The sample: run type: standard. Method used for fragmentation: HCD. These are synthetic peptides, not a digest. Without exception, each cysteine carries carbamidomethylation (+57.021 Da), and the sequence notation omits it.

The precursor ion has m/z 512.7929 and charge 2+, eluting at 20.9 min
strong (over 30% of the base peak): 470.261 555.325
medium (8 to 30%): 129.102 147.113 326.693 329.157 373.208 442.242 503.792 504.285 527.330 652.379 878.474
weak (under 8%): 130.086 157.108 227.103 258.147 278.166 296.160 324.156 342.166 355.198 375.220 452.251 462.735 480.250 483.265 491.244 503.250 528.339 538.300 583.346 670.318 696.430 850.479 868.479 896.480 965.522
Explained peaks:
y1-H2O	129.102
y1-NH3	130.086
y1	147.113
int. PE	227.103
y2-H2O	258.147
b5 2+	278.166
int. PPE	324.156
b6 2+	326.693
b3	329.157
y3-H2O	355.198
y3	373.208
b7 2+	375.220
b4	442.242
y4-H2O	452.251
y4	470.261
prec-H2O 2+	503.792
prec-NH3 2+	504.285
a5	527.330
b5-NH3	538.300
b5	555.325
y5	583.346
b6	652.379
y6	696.430
a8	850.479
y8	868.479
b8	878.474
Best candidate: RGDILPPEK - secure, 99%
Modified residues: none
Formula: C45H77N13O14
Calculated mass: 1023.5713 Da
Precursor mass error: -0.0 ppm
Intensity explained: 94%